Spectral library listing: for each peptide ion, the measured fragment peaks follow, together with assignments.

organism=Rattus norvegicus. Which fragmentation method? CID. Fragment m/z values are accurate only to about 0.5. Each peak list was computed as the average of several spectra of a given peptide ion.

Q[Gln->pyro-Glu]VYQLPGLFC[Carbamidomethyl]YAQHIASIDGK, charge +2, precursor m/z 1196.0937
502.10 169 b4
519.40 95 y5
590.40 164 y6
615.30 316 b5
616.40 90 b5 isotope
703.50 85 y7
787.60 77
840.40 185 y8
841.50 64 y8 isotope
880.00 101 y16-H2O++
881.00 71
889.20 941 y16++
890.10 175
937.20 96
945.70 293 y17++
946.60 127
951.60 76
968.60 65 y9
1000.90 97
1039.50 128 y10
1040.60 77 y10 isotope
1074.60 77
1091.20 110 y19++
1092.40 71
1133.20 66
1152.00 73
1159.30 69
1160.40 82
1164.40 79
1166.20 88
1170.30 66
1173.30 253
1174.50 180
1175.40 184
1176.70 136
1178.40 203
1179.50 126
1181.50 115
1181.90 77
1345.60 75 y12-NH3
1362.50 281 y12
1363.60 163 y12 isotope
1458.60 66
1509.50 368 y13
1510.60 250 y13 isotope
1511.60 100
1573.50 141
1574.70 81
1622.60 70 y14
1679.80 77 y15
1688.50 89 b14
1689.60 68 b14 isotope
1758.80 102 y16-H2O
1759.80 94 y16-H2O isotope
1760.80 64
1776.80 999 y16
1777.80 779 y16 isotope
1778.70 289
1779.70 97
1801.60 186 b15
1802.70 172 b15 isotope
1803.70 76
1872.70 148 b16
1873.80 129 b16 isotope
Assignment confidence: 99%

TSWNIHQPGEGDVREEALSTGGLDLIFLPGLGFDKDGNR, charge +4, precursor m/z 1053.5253
346.30 108 y3
588.50 287
589.40 149
739.40 112 b6
851.40 105 y7
867.40 323 b7
868.50 198 b7 isotope
882.80 115
888.80 147
908.40 171 y8
918.60 108 b16++
964.20 999 b8 or y27+++
965.40 189
975.40 138
982.90 300
1002.30 138 y19++ or y28+++
1006.90 194
1010.70 451 b18++
1011.30 223
1017.70 255
1019.10 190
1021.50 150 y9 or b9
1022.40 175
1026.80 337
1027.70 126
1031.60 119
1033.00 253
1036.50 176
1096.30 115
1109.80 107
1115.90 872 y32+++
1116.40 517
1152.80 287
1153.30 248 y22++
1158.60 213
1159.30 115
1161.70 117 b22++
1175.50 939 y11
1176.50 571 y11 isotope
1177.60 213
1188.90 138 y23++
1204.20 517 y34+++
1204.80 426
1205.50 124
1218.90 174
1275.90 400 b24++
1276.70 234
1288.60 121 y12
1289.70 279
1290.50 143
1315.70 379
1322.40 289 b12
1323.50 291
1324.40 109
1332.50 442 b25++
1333.00 309
1388.90 381 b26++
1389.70 168
1435.60 148 y13
1436.70 135 y13 isotope
1462.30 166 b27++
1463.50 161
1519.00 199 b28++
1519.90 190
Assignment confidence: 99%